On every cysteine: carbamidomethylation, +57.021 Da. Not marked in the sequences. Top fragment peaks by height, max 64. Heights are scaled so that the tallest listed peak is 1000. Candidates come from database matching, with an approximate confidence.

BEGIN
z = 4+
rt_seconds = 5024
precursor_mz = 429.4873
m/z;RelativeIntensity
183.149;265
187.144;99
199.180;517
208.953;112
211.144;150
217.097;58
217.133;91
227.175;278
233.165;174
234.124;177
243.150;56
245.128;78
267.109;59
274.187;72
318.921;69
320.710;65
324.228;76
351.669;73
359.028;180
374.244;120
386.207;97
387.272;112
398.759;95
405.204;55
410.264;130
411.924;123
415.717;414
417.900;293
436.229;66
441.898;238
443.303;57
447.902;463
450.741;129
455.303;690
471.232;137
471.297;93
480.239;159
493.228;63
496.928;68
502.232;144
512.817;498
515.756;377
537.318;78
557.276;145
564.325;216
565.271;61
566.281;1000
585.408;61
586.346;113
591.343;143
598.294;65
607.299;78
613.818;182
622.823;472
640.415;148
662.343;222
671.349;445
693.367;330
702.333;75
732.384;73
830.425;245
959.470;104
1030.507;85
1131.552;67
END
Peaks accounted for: y9(2+) 566.28, a2 199.18, y10(2+) 622.82, y11(3+) 447.90, y11(2+) 671.35, y6(2+) 415.72, y8(2+) 515.76, y5 693.37, b2 227.18, internal-PL-28 183.15, y6 830.43, y11-18(2+) 662.34, y4 564.33, y10-18(2+) 613.82, y7(2+) 480.24, internal-PL 211.14, y9-18(2+) 557.28, y7-18(2+) 471.23, b3 374.24, y7 959.47, b4 471.30, y3-17(2+) 217.13, y8 1030.51, internal-FP 245.13, y12(3+) 496.93, y9 1131.55, internal-Q(+0.98)H 267.11, a4 443.30
Likeliest peptide: LLFPLTAQ(+0.98)HENFRK
Match probability: 0.99
Modified residues: deamidation on Q8 | Error: -0.1 ppm | Share of listed intensity explained: 59% | Bonds covered: 9 of 13 | Protein match: Ubiquitin carboxyl-terminal hydrolase isozyme L1 (UCHL1, P09936) | Residues: 51-64 | Species: Homo sapiens | Observed mass: 1713.920 Da | Residues the ladder does not order: N11-K14

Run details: Derived from Homo sapiens. Conditions of this sample: run type: fraction series; material: cell lysate tryptic digest; method: 2D SCX-RP UHPLC-MS/MS, long gradients; fraction: SCX 500 mM salt step. Fragmentation used: HCD.